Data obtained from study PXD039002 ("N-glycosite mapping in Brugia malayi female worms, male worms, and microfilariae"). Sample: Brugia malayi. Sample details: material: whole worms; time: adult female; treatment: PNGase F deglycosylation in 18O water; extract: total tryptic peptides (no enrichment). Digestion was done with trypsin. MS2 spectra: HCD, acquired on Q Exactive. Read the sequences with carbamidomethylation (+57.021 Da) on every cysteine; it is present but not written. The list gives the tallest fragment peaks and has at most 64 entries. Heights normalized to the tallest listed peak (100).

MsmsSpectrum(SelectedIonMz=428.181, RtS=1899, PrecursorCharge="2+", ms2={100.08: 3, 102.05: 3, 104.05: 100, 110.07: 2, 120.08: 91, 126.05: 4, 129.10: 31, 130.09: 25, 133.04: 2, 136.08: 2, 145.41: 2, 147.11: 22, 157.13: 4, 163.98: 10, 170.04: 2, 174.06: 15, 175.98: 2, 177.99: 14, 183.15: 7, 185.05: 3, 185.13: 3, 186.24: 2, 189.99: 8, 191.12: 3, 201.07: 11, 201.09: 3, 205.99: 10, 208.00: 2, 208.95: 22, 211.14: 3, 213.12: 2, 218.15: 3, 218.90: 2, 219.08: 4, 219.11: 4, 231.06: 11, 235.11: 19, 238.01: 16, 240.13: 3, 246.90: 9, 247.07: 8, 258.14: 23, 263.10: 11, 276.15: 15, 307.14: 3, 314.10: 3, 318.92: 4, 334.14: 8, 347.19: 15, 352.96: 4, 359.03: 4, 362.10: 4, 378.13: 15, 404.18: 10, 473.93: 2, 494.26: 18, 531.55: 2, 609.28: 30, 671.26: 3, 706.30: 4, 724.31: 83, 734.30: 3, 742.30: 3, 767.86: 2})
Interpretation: MDDFAEK
Est. probability: 99%
PTMs: none
Explained intensity: 72%
Bond coverage: 6 of 6
Observed mass: 854.347 Da
Interpreted peaks: 104.05 [imm. M]; 120.08 [imm. F]; 724.31 [y6+]; 129.10 [y1-H2O+]; 609.28 [y5+]; 130.09 [y1-NH3+]; 258.14 [y2-H2O+]; 147.11 [y1+]; 235.11 [internal DF-CO]; 494.26 [y4+]; 347.19 [y3+]; 276.15 [y2+]; 378.13 [internal DDF]; 231.06 [internal DD]; 263.10 [internal DF]; 334.14 [internal DFA]; 247.07 [b2+]; 706.30 [y6-H2O+]; 219.08 [a2+]; 362.10 [b3+]; 219.11 [internal FA]; 191.12 [internal FA-CO]; 201.09 [internal AE]; 102.05 [imm. E]